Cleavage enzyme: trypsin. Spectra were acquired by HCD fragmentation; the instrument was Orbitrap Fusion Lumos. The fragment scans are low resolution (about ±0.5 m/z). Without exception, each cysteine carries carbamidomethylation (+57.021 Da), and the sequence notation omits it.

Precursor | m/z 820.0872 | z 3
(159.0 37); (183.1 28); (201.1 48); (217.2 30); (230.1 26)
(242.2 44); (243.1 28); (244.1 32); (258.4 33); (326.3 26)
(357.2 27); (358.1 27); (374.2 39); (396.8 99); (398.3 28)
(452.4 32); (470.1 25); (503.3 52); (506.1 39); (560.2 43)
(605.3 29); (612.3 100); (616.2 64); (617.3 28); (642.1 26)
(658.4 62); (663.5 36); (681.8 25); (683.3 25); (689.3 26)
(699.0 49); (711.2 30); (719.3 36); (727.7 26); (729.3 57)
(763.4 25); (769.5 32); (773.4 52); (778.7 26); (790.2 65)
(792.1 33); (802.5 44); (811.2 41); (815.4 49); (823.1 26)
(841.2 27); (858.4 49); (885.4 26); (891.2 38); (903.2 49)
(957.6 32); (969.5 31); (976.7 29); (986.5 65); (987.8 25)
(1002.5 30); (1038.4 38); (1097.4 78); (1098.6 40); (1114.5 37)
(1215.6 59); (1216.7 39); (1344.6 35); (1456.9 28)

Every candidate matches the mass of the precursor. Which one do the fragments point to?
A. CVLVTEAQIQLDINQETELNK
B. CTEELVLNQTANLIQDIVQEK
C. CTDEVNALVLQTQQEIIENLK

Answer: C

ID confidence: 99%
Matched peaks:
986.5: y8
790.2: b7
616.2: y5
1215.6: y10
729.3: y6
503.3: y4
903.2: b8
858.4: y7
242.2: y2-H2O
374.2: y3
506.1: b4
1216.7: y10 isotope
1114.5: y9
719.3: b6
1344.6: b12
1002.5: b9
617.3: y5 isotope
357.2: y3-NH3
778.7: y13^2+
727.7: b13-H2O^2+